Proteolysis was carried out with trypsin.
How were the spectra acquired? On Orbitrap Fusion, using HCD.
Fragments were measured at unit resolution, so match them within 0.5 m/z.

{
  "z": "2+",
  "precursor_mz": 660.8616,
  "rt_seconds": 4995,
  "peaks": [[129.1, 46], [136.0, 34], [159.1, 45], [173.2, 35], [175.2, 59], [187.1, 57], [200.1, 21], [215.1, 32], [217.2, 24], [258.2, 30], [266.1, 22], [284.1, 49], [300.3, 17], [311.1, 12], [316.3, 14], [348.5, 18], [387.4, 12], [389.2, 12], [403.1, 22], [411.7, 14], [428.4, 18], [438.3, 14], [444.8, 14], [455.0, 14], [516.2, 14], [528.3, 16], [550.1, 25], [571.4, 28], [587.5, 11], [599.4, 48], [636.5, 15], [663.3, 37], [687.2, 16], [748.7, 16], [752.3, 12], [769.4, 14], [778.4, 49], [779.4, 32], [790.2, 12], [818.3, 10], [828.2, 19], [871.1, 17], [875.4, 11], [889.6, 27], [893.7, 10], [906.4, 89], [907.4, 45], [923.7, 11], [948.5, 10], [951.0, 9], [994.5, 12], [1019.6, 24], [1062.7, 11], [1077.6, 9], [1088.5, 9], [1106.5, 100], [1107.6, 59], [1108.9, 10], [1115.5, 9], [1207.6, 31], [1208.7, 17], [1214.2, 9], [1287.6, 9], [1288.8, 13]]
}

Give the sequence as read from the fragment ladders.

The precursor has m/z 660.8616 and charge 2+, which gives a neutral mass of 1319.709 Da.

y fragments, read from the C-terminus, starting with one water and one proton (19.018):
y1 175.2: +156.2 = R
y3 403.1: +227.9 = possibly D + L/I, or E + V, or M + P, or N + N (order not shown)
y5 663.3: +260.2 = possibly E + M, or F + L/I, or L/I + M(+15.99), or P + Y (order not shown)
y6 778.4: +115.1 = D
y7 906.4: +128.0 = K/Q
y8 1019.6: +113.2 = L/I
y9 1106.5: +86.9 = S
y10 1207.6: +101.1 = T
Spacing between the final y ion and MH+: 113.1 = L/I

Putting the steps together: LTSL(K/Q)D{260.2}{227.9}R. This is not a full sequence. L = Leu or Ile.

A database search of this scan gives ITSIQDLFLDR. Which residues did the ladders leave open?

260.2: LF, 260.152 by calculation
227.9: LD, 228.111 by calculation
Calculated mass 1319.709 Da; observed 1319.709 Da.

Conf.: almost certain, 99%
Peak assignments: {"175.2": "y1", "187.1": "a2", "215.1": "b2", "284.1": "b3-H2O", "403.1": "y3", "663.3": "y5", "778.4": "y6", "906.4": "y7", "907.4": "y7 isotope", "1019.6": "y8", "1106.5": "y9", "1107.6": "y9 isotope", "1207.6": "y10", "1208.7": "y10 isotope"}